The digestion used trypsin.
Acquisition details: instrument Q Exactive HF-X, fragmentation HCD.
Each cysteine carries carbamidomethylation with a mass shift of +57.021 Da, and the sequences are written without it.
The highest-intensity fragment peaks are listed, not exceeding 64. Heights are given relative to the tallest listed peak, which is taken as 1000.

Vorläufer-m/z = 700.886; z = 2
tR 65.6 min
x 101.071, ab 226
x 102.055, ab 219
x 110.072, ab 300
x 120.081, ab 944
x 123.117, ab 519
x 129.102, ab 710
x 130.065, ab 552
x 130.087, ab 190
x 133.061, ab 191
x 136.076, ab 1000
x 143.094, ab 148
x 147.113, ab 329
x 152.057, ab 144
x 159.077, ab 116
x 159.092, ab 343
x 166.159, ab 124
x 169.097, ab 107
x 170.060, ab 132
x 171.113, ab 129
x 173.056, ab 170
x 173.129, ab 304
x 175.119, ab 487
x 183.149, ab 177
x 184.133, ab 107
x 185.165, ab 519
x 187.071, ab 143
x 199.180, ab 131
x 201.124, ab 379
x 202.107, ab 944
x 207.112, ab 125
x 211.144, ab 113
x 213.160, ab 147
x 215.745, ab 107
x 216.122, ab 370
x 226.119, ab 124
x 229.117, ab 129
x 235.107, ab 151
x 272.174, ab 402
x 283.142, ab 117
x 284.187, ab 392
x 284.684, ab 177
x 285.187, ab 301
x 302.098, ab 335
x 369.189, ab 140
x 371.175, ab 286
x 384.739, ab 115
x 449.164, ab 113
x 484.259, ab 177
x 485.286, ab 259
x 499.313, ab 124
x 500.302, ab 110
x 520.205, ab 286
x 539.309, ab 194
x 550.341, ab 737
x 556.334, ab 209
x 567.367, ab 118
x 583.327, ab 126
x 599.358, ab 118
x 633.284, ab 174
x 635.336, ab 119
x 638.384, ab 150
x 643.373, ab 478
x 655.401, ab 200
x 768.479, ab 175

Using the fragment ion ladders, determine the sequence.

From precursor m/z 700.886 and charge 2+, the neutral mass comes to 1399.757 Da.

y ladder from the C-terminus, baseline water + proton = 19.018:
y1 175.119: +156.101 = R
y2 272.174: +97.055 = P
y4 499.313: +227.139 = perhaps A + R, or L/I + N, or Q + V (order unknown)
y5 556.334: +57.021 = G
y6 655.401: +99.067 = V
y7 768.479: +113.078 = L/I
MH+ exceeds the last y ion by 632.29, corresponding to a gap (residues unknown)

b series (read from the N-terminus; start 1.007, a proton):
b? 187.071: +186.064 = perhaps W, or A + D, or E + G (order unknown)
b? 302.098: +115.027 = D
b? 449.164: +147.066 = F
b? 520.205: +71.041 = A
b? 633.284: +113.079 = L/I

Reading, N- to C-terminus: [gap 186.064]DFALLVG[gap 227.139]PR (unresolved stretches are given as masses). L stands for leucine or isoleucine, which have the same mass.

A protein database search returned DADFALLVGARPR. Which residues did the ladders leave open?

- DA: calculated 186.064, observed 186.064
- AR: calculated 227.138, observed 227.139
Whole peptide: calculated 1399.757 Da, measured 1399.757.

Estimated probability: 99%
Peak identities: 120.081 (imm F); 159.077 (a2); 175.119 (y1); 187.071 (b2); 272.174 (y2); 302.098 (b3); 384.739 (y7 2+); 449.164 (b4); 499.313 (y4); 520.205 (b5); 539.309 (y5-NH3); 550.341 (y10 2+); 556.334 (y5); 633.284 (b6); 638.384 (y6-NH3); 643.373 (y12 2+); 655.401 (y6); 768.479 (y7)